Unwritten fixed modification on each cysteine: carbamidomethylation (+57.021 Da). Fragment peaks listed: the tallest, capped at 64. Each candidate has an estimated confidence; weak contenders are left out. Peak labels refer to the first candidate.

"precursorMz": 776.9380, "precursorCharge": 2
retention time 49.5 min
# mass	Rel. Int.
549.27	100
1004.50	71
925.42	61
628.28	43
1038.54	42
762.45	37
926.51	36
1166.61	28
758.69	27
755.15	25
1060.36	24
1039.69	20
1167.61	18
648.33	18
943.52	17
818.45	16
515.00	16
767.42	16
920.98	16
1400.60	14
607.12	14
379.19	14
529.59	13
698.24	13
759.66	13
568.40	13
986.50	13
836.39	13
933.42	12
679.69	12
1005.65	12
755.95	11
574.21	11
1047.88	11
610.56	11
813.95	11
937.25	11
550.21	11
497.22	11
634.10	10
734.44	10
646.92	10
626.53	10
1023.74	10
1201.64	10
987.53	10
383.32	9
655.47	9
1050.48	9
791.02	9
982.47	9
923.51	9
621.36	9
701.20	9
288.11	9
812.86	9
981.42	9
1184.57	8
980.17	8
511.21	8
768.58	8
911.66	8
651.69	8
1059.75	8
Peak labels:
| m/z | ion |
|---|---|
| 549.27 | y5 |
| 1004.50 | b9 |
| 925.42 | y8 |
| 628.28 | b6 |
| 1038.54 | y9 |
| 762.45 | y7 |
| 926.51 | y8 isotope |
| 1166.61 | y10 |
| 1039.69 | y9 isotope |
| 1167.61 | y10 isotope |
| 648.33 | y6 |
| 1400.60 | b13 |
| 986.50 | b9-H2O |
| 1005.65 | b9 isotope |
| 550.21 | y5 isotope |
| 497.22 | b5-H2O |
| 987.53 | b9-H2O isotope |
| 288.11 | b3 |
Sequence: TADVQIYNVPVTVK(+6.02) (0.99)
Mods: a heavy SILAC label on K14 | Elemental formula: C64[13C]6H115N17O22 | Calculated monoisotopic mass: 1551.8604 Da | Error: +0.7 ppm | Bond coverage: 8 of 13 | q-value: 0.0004 | Species: Mus musculus | Observed mass: 1551.861 Da | Stretches of unproven order: T1-D3, P10-V13

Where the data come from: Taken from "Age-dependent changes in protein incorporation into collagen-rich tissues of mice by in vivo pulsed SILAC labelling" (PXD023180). Derived from Mus musculus. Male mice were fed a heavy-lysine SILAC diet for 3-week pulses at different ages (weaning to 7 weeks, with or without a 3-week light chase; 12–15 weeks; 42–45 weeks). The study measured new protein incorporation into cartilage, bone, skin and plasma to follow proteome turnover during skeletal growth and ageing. Sample details: treatment: pulsed SILAC heavy lysine diet. Peptides were produced with trypsin as the protease. The data were collected using CID fragmentation. Fragment m/z values are accurate only to about 0.5.